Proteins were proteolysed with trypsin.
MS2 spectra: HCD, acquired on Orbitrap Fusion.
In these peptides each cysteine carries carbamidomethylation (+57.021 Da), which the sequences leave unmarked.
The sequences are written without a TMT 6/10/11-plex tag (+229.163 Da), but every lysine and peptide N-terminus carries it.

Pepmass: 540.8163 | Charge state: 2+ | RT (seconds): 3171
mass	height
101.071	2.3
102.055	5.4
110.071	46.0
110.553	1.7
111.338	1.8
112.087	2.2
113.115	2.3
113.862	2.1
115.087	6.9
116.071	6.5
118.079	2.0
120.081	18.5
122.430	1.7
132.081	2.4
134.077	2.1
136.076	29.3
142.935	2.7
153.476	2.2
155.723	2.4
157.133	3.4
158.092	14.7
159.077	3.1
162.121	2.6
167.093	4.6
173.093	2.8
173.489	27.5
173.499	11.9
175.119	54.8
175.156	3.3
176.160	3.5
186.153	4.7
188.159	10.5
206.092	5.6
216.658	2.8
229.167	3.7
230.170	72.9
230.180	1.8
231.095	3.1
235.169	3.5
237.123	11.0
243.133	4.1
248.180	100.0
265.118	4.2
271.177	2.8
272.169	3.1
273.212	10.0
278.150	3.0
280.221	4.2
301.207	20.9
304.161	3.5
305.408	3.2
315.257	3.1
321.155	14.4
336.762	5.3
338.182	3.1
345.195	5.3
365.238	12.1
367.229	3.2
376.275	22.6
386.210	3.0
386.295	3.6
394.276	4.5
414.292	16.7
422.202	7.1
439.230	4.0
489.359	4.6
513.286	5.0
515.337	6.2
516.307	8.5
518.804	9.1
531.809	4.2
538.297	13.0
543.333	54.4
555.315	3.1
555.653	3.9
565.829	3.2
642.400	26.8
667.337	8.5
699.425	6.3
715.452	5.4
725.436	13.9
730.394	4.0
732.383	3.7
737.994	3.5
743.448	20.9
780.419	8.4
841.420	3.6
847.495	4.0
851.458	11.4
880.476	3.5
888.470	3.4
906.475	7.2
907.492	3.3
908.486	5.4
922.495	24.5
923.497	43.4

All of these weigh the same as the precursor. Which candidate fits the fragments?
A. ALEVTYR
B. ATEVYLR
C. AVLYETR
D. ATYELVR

Choice A (ALEVTYR). Compare the matched b and y ions: 11 for A, 3 for B, 3 for C and 4 for D.

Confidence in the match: almost certain, 99%
Fragment annotation:
| m/z | ion |
|---|---|
| 102.055 | imm. E |
| 112.087 | imm. R-NH3 |
| 136.076 | imm. Y |
| 158.092 | y1-NH3 |
| 175.119 | y1 |
| 230.170 | tag ion |
| 273.212 | a1 |
| 301.207 | b1 |
| 321.155 | y2-NH3 |
| 338.182 | y2 |
| 386.295 | a2 |
| 414.292 | b2 |
| 422.202 | y3-NH3 |
| 439.230 | y3 |
| 515.337 | a3 |
| 531.809 | prec-H2O(2+) |
| 538.297 | y4 |
| 543.333 | b3 |
| 642.400 | b4 |
| 667.337 | y5 |
| 715.452 | a5 |
| 725.436 | b5-H2O |
| 743.448 | b5 |
| 780.419 | y6 |